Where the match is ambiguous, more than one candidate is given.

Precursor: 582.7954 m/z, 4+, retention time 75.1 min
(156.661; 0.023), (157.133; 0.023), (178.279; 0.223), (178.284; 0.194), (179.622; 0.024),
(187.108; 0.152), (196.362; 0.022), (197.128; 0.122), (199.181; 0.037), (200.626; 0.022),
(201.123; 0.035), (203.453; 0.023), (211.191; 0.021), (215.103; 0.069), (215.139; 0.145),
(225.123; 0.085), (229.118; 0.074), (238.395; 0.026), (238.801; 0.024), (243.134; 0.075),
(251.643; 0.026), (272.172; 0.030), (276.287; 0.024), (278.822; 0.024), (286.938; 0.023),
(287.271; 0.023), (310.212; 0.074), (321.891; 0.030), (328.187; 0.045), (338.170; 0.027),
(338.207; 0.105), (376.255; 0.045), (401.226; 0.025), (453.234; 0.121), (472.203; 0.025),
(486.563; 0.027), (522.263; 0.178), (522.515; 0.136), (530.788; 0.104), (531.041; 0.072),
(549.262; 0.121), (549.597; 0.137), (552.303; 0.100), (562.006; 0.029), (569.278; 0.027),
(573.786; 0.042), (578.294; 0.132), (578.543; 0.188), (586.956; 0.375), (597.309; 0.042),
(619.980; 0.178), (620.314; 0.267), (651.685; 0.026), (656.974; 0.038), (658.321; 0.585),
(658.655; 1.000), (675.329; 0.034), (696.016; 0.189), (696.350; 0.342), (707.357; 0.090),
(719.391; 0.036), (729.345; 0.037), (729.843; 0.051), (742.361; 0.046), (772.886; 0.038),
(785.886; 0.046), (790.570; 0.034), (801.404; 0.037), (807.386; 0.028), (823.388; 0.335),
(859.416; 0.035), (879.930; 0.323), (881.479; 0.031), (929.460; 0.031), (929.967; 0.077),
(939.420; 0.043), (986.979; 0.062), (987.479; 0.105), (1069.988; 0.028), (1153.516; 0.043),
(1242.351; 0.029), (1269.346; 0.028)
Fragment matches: internal-DV-CO (187.108) | internal-LS (201.123) | internal-DV (215.103) | a2 (215.139) | b2-H2O (225.123) | internal-ID (229.118) | b2 (243.134) | internal-IDV (328.187) | b3-H2O (338.207) | y3 (376.255) | b4-H2O (453.234) | y17⁴⁺ (522.263) | y17⁴⁺ M+1 (522.515) | y13³⁺ (549.262) | y13³⁺ M+1 (549.597) | b5-H2O (552.303) | p-H2O⁴⁺ (578.294) | p-NH3⁴⁺ (578.543) | y14³⁺ (586.956) | y15³⁺ (619.980) | y15³⁺ M+1 (620.314) | y16³⁺ (658.321) | y16³⁺ M+1 (658.655) | y17³⁺ (696.016) | y17³⁺ M+1 (696.350) | y6 (707.357) | y13²⁺ (823.388) | y14²⁺ (879.930) | y15²⁺ (929.460) | y16²⁺ (986.979) | y16²⁺ M+1 (987.479)
Leading candidate: ELIDVLYERFDDLSEDTKK [good, 90%]
Elemental formula: C103H162N24O37
Backbone bonds with an ion: 7 of 18
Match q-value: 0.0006
Source protein: Carboxypeptidase 1 (ypwA, P50848)
Order not shown by the fragments: E1-L2, Y7-L13, S14-D16, T17-K19

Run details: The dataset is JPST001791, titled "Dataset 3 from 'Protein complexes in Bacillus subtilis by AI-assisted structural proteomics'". The biological material was derived from Bacillus subtilis subsp. subtilis str. 168. Experimental condition: strain: 168; material: cells, soluble proteome; treatment: in-cell crosslinking with DSSO; extract: crosslinked peptides enriched by cation exchange and size exclusion chromatography. The digesting enzyme was trypsin. Instrument: Orbitrap Fusion Lumos.